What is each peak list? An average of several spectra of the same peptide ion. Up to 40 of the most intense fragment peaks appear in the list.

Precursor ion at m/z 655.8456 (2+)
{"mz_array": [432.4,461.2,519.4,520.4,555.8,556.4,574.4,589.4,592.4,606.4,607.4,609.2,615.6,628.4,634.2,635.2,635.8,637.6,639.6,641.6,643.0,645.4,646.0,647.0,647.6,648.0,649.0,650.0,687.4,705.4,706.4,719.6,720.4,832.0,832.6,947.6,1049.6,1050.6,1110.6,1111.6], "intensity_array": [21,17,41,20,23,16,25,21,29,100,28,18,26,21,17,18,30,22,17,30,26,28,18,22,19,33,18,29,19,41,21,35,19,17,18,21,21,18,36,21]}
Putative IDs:
1) SLYDLLSSAVDK 99%
Elemental formula: C58H95N13O21
Monoisotopic mass: 1309.6765 Da
Matched intensity: 56%
Order not shown by the fragments: S1-L2, A9-V10, D11-K12
Assignments: 432.4: y4 | 461.2: b4-H2O | 519.4: y5 | 574.4: b5-H2O | 589.4: y6-NH3 | 592.4: b5 | 606.4: y6 | 607.4: y6 iso1 | 647.0: parent-H2O++ | 687.4: b6-H2O | 705.4: b6 | 706.4: b6 iso1 | 719.6: y7 | 720.4: y7 iso1 | 832.6: y8 | 947.6: y9 | 1049.6: b10 | 1050.6: b10 iso1 | 1110.6: y10 | 1111.6: y10 iso1

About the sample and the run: Sample origin: Danio rerio. The fragmentation method was CID. Fragment tolerance: 0.5 m/z.